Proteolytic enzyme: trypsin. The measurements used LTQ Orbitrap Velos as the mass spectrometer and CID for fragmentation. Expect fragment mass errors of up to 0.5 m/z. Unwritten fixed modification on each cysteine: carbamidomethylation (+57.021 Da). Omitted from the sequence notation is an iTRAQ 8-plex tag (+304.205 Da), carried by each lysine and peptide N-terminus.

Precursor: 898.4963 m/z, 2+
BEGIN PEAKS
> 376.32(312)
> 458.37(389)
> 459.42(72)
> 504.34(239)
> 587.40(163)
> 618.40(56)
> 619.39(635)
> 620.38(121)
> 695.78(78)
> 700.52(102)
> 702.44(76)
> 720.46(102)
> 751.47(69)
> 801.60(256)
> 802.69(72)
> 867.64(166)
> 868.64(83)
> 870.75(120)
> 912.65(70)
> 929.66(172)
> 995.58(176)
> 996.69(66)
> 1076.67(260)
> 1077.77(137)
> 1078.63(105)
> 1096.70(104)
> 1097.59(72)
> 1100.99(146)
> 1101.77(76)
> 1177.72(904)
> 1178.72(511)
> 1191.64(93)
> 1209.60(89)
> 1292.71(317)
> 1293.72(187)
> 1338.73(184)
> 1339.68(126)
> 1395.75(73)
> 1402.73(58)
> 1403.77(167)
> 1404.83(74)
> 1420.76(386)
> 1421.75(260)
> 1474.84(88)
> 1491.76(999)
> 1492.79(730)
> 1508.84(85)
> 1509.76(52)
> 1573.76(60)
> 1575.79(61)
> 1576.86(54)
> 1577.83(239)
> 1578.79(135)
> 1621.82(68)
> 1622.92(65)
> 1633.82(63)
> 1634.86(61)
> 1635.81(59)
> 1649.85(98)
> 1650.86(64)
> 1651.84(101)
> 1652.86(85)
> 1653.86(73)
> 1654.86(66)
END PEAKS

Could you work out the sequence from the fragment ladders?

Precursor m/z = 898.4963, charge = 2+, neutral mass = 1794.978 Da.

From the C-terminus, the y series, with water plus one proton (19.018) as its origin:
y(n) 458.37: +439.35 = an unresolved gap
y(n) 587.40: +129.03 = E
y(n) 700.52: +113.12 = L/I
y(n) 801.60: +101.08 = T
y(n) 929.66: +128.06 = Q
y(n) 1076.67: +147.01 = F
y(n) 1177.72: +101.05 = T
y(n) 1292.71: +114.99 = D
y(n) 1420.76: +128.05 = Q
From the last y ion to the whole peptide (MH+): 375.23 = A with the terminal +304.21

Stepping through the b ions from the N-terminus, beginning from a proton (1.007):
b1 376.32: +375.31 = A with the terminal +304.21
b2 504.34: +128.02 = Q
b3 619.39: +115.05 = D
b4 720.46: +101.07 = T
b5 867.64: +147.18 = F
b6 995.58: +127.94 = Q
b7 1096.70: +101.12 = T
b8 1209.60: +112.90 = L/I
b9 1338.73: +129.13 = E
b10 1395.75: +57.02 = G
b11 1508.84: +113.09 = L/I
b12 1621.82: +112.98 = L/I
From the last b ion up to MH+ less water: 156.15 = R

Match: AQDTFQTIEGIIR, calculated mass 1794.978 Da. The masses do not tell L from I, so that choice is not read from the ladders.

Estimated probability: 0.99
Explained peaks: b1 at 376.32, y4 at 458.37, y4 isotope at 459.42, b2 at 504.34, y5 at 587.40, b3 at 619.39, b3 isotope at 620.38, y6 at 700.52, b4-H2O at 702.44, b4 at 720.46, y7 at 801.60, y7 isotope at 802.69, b5 at 867.64, b5 isotope at 868.64, y8-NH3 at 912.65, y8 at 929.66, b6 at 995.58, b6 isotope at 996.69, y9 at 1076.67, y9 isotope at 1077.77, b7 at 1096.70, b7 isotope at 1097.59, y10 at 1177.72, y10 isotope at 1178.72, b8-H2O at 1191.64, b8 at 1209.60, y11 at 1292.71, y11 isotope at 1293.72, b9 at 1338.73, b9 isotope at 1339.68, b10 at 1395.75, y12-H2O at 1402.73, y12-NH3 at 1403.77, y12-NH3 isotope at 1404.83, y12 at 1420.76, y12 isotope at 1421.75, b11-NH3 at 1491.76, b11-NH3 isotope at 1492.79, b11 at 1508.84, b11 isotope at 1509.76, b12 at 1621.82, b12 isotope at 1622.92